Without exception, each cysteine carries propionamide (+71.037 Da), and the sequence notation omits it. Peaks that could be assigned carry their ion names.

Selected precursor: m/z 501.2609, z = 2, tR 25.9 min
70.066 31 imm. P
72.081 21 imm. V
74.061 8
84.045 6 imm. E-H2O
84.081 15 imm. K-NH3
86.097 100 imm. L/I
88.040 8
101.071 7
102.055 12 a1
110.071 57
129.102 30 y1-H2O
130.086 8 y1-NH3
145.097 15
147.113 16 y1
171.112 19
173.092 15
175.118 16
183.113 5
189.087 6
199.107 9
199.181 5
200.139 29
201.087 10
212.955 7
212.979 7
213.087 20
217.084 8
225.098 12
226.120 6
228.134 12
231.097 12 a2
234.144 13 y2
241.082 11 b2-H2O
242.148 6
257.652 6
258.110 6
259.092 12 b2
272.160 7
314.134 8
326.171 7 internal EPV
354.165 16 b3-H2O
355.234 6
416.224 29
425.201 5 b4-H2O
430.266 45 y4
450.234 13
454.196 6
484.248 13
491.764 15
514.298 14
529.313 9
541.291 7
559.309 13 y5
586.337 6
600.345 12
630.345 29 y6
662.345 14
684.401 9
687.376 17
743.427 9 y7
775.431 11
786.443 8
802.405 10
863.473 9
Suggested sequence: EEIAEPVSK [firm, 99%]
Molecular formula: C43H72N10O17
Monoisotopic mass: 1000.5077 Da
Share of listed intensity explained: 44%
Stretches of unproven order: P6-V7

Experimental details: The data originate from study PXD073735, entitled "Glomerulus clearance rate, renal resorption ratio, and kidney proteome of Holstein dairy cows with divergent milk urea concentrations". Derived from Bos taurus. Experimental condition: strain: German Holstein; material: kidney cortex and medulla; medium: total mixed ration, 15% crude protein. The digest was prepared with trypsin. The peptides were measured on Q Exactive HF.